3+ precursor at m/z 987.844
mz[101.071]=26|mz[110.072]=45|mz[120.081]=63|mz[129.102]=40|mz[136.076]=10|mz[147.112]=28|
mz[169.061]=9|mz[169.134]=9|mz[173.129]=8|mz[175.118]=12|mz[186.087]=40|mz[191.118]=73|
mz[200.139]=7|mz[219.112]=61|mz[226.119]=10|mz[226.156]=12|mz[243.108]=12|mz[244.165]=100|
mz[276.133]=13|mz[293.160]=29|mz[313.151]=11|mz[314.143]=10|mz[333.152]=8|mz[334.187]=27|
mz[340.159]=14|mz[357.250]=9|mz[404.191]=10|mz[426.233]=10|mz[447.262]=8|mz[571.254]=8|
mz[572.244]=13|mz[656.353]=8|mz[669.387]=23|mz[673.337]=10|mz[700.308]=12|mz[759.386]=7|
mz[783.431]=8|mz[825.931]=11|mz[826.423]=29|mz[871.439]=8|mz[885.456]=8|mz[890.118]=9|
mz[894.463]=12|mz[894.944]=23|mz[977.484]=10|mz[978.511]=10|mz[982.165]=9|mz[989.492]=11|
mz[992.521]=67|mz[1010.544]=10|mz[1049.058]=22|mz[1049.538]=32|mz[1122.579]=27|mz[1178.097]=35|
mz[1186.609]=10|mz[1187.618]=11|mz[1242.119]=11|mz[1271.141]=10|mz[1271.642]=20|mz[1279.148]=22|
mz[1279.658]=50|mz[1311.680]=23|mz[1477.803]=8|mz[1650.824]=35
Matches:
1) AFGQGQQFLPVHPQNPGFVQNPSGALPK as its M+1 isotope 85%
2) anything else 15%
PTMs: none
Formula: C136H202N38O37
Calculated monoisotopic mass: 2959.5093 Da
Matched intensity: 76%
Bonds covered: 16 of 27
Species: Homo sapiens
Assignments:
- y1, 147.112
- y2, 244.165
- y3, 357.250
- y7, 669.387
- y8, 783.431
- y10, 1010.544
- y13, 1311.680
- y13++, 656.353
- y16++, 825.931
- y17++, 894.463
- y19++, 992.521
- y20++, 1049.058
- y21++, 1122.579
- y22++, 1186.609
- y24++, 1279.148
- b2, 219.112
- b3, 276.133
- b4, 404.191
- b9, 977.484
- y1-H2O, 129.102
- y2-H2O, 226.156
- y17-H2O++, 885.456
- y22-NH3++, 1178.097
- b6-H2O, 571.254
- b6-NH3, 572.244
- b7-NH3, 700.308
- b14-H2O++, 759.386
- a2, 191.118
- internal-GQ, 186.087
- internal-PQ, 226.119
- internal-QN, 243.108
- internal-PSGA, 313.151
- internal-QGQ, 314.143
- internal-FGQ, 333.152
- internal-PVH, 334.187
- internal-PQN, 340.159
- internal-PSGAL, 426.233
- internal-PVHPQN, 673.337
- Imm-Q, 101.071
- Imm-H, 110.072
- Imm-F, 120.081
- y24++ isotope, 1279.658

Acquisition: Species: Homo sapiens. The peptide ions were fragmented by HCD.